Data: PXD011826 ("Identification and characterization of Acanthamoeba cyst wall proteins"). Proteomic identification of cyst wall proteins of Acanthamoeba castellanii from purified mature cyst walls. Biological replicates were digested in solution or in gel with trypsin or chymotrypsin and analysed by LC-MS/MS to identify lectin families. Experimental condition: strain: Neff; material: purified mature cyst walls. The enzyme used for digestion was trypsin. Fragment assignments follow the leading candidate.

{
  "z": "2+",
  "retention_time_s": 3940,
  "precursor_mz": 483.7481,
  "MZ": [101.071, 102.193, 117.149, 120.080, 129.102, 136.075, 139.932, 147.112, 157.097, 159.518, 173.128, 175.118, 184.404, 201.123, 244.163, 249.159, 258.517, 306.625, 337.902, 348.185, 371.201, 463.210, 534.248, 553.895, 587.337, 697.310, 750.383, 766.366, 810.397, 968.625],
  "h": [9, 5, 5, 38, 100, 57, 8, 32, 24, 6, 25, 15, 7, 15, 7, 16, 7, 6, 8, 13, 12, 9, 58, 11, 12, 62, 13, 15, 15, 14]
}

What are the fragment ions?
y1 147.112, y3 348.185, y4 463.210, y5 534.248, y6 697.310, y7 810.397, b2 157.097, a2 129.102, imm Y 136.075

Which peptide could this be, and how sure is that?
GVLYADSNK
Reliability: 0.99
Also possible: -